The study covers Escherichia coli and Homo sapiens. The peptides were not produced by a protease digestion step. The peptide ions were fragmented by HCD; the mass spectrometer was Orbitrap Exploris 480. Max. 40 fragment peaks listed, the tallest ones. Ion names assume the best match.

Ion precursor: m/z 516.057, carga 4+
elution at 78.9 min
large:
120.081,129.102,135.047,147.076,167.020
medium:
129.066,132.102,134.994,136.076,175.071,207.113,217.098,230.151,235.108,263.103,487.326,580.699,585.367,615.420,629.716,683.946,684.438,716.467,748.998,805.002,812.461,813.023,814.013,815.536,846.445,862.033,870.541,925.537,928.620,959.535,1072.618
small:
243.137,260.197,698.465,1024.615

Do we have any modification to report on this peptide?
No reportable modification.

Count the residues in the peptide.
The peptide has 18 residues.

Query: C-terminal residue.
Leucine or isoleucine (L/I).

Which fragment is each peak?
120.081 (imm(F)), 132.102 (y1), 147.076 (a2), 175.071 (b2), 207.113 (internal SF-CO), 217.098 (internal SF-H2O), 230.151 (internal TK), 235.108 (internal SF), 260.197 (y2), 263.103 (internal FD), 487.326 (y4), 580.699 (y15+++), 615.420 (y5), 629.716 (y16+++), 716.467 (y6), 748.998 (y13++), 813.023 (y14++), 815.536 (y7), 862.033 (y15-NH3++), 870.541 (y15++), 928.620 (y8)

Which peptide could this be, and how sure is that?
SSFDQTVRVLIVTKLNKI
Confidence in the match: near certain, 99%

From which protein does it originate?
Dynein axonemal assembly factor 10 (DNAAF10, Q96MX6, Homo sapiens), residues 340 to 357.